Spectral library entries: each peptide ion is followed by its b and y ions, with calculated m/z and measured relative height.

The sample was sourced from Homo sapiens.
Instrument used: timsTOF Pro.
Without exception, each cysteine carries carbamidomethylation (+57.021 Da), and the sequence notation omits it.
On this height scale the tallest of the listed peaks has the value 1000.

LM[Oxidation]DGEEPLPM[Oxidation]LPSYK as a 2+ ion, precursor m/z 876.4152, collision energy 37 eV
261.127;1000 [b2], 397.208;120 [y3], 433.175;568 [b4], 494.261;383 [y4],
562.218;148 [b5], 607.345;404 [y5], 691.260;432 [b6], 754.380;273 [y6],
788.313;568 [b7], 851.433;317 [y7], 901.397;388 [b8], 964.517;66 [y8],
1061.570;524 [y9], 1145.485;519 [b10], 1190.613;251 [y10], 1258.569;361 [b11]

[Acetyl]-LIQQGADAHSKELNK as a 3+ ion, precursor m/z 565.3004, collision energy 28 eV
252.145;635 [y4++], 261.156;547 [y2], 374.240;418 [y3], 503.282;259 [y4],
582.325;555 [b5], 596.309;1000 [b11++], 649.328;186 [y12++], 660.831;989 [b12++],
713.358;335 [y13++], 717.373;616 [b13++], 774.394;281 [b14++], 926.505;137 [y8],
1041.532;213 [y9], 1191.612;163 [b11], 1297.650;160 [y12], 1320.654;422 [b12]

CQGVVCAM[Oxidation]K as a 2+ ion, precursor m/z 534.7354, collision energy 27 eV
289.096;776 [b2], 346.118;617 [b3], 365.185;533 [y3], 445.186;1000 [b4],
525.216;720 [y4], 624.284;710 [y5], 704.285;776 [b6], 723.353;673 [y6],
780.374;112 [y7]

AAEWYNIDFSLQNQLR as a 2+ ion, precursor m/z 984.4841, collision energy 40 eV
272.124;638 [b3], 458.203;537 [b4], 530.305;523 [y4], 621.267;866 [b5],
658.363;1000 [y5], 735.310;705 [b6], 771.447;416 [y6], 848.394;537 [b7],
858.479;497 [y7], 963.421;329 [b8], 1005.548;416 [y8], 1110.489;557 [b9],
1120.575;570 [y9], 1233.659;128 [y10], 1310.605;315 [b11], 1347.702;161 [y11],
1438.664;335 [b12], 1510.765;429 [y12]

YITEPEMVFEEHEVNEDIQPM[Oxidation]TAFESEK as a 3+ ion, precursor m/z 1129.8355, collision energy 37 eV
277.155;694 [b2], 363.187;703 [y3], 507.245;645 [b4], 528.239;1000 [y9++],
592.269;760 [y10++], 639.298;372 [y5], 1055.471;430 [y9], 1074.973;405 [y18++],
1213.029;703 [y20++], 1556.676;438 [b26++]

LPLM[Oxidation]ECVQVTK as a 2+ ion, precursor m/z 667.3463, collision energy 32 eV
248.160;1000 [y2], 475.287;664 [y4], 600.306;570 [b5], 734.387;758 [y6],
760.337;406 [b6], 859.405;195 [b7], 863.429;414 [y7], 987.464;547 [b8],
1010.465;289 [y8], 1123.549;656 [y9], 1187.580;555 [b10]

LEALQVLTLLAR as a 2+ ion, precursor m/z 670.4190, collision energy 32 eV
243.134;1000 [b2], 246.156;326 [y2], 314.171;574 [b3], 359.240;315 [y3],
427.255;348 [b4], 472.324;456 [y4], 555.314;256 [b5], 573.372;633 [y5],
654.382;252 [b6], 686.456;907 [y6], 767.466;159 [b7], 785.524;481 [y7],
868.514;204 [b8], 913.583;444 [y8], 981.598;226 [b9], 1026.667;256 [y9],
1094.682;163 [b10], 1097.704;326 [y10], 1226.747;237 [y11]

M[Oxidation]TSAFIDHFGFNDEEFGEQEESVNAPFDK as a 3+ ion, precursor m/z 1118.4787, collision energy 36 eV
506.261;571 [y4], 577.298;460 [y5], 667.312;333 [b6], 691.341;325 [y6],
790.409;413 [y7], 879.359;913 [b15++], 1045.925;1000 [b18++], 1270.556;611 [b11]